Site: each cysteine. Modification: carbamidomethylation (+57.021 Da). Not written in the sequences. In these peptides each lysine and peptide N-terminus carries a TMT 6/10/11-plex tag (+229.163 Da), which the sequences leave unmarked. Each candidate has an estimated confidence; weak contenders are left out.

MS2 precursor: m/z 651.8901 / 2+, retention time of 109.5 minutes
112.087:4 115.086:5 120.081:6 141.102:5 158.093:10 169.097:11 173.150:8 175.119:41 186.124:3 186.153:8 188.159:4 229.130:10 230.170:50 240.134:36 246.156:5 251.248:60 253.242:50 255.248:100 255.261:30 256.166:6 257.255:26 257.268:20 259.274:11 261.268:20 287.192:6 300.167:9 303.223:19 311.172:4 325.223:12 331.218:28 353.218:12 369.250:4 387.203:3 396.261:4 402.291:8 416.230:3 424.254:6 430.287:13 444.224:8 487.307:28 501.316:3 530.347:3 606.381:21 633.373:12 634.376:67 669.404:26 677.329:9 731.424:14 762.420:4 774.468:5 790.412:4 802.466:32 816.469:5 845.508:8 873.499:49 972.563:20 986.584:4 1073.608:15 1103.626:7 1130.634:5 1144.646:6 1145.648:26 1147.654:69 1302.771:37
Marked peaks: b4 at 634.376, intact tag at 230.170, b7 at 873.499, y1 at 175.119, precursor at 1302.771, int PAA at 240.134, b6 at 802.466, b1 at 331.218, b3 at 487.307, y7 at 669.404, a4 at 606.381, y10 at 972.563, a1 at 303.223, b5 at 731.424, b2 at 430.287, int PAAI at 353.218, y1-NH3 at 158.093, y2-NH3 at 229.130, y3-NH3 at 300.167, a2 at 402.291, a7 at 845.508, immonium F at 120.081, int AAI at 256.166, int PAAIA at 424.254, y8 at 816.469, y2 at 246.156, a6 at 774.468, b8 at 986.584, immonium R-NH3 at 112.087, y5 at 501.316, int FPAA at 387.203
Best match: TVGFPAAIAAR
Confidence in the match: 0.99
Also possible: nothing close
Elemental formula: C57[13C]4H100N15[15N]O15; Theoretical neutral mass: 1301.7659 Da; Backbone bonds with an ion: 10 of 10; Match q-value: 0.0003; Organism: Cyprinodon variegatus; Neutral mass: 1301.766 Da; Order not fixed by the main ion series: none

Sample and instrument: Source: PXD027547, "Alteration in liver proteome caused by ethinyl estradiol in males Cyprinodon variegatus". The sample comes from Cyprinodon variegatus. Sample conditions: run type: fraction series; material: liver; sex: male; TMT mix: 5 ethinyl estradiol 100 ng/L pools and 5 solvent control (DMSO) pools; time: 7 days exposure. Proteins were subjected to digestion with trypsin. Instrument: LTQ Orbitrap Elite.